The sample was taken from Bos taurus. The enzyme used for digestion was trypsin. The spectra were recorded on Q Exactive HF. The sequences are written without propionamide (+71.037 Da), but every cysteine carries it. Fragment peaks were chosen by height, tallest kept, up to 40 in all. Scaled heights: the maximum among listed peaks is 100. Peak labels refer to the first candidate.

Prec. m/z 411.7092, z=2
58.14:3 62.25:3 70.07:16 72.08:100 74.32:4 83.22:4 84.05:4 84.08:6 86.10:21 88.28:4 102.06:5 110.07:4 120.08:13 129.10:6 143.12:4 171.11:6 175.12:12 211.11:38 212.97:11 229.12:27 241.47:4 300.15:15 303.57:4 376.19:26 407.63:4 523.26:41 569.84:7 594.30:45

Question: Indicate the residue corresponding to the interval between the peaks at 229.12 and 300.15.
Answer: Subtraction gives 71.03, which matches the residue mass of alanine (A) (71.04).

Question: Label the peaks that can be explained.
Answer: y1 +R 175.12 | y3 +SN 376.19 | y4 +F 523.26 | y5 +A 594.30 | b2 +[Acetyl]-SV 229.12 | b3 +A 300.15 | b2-H2O 211.11 | a1 102.06 | int VA-CO 143.12 | int VA 171.11 | immonium V 72.08 | immonium F 120.08

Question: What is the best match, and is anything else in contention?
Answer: [Acetyl]-SVAFSNR
Assignment confidence: very high

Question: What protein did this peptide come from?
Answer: Allograft inflammatory factor 1 (AIF1L, A0JNQ0), residues 2 to 8.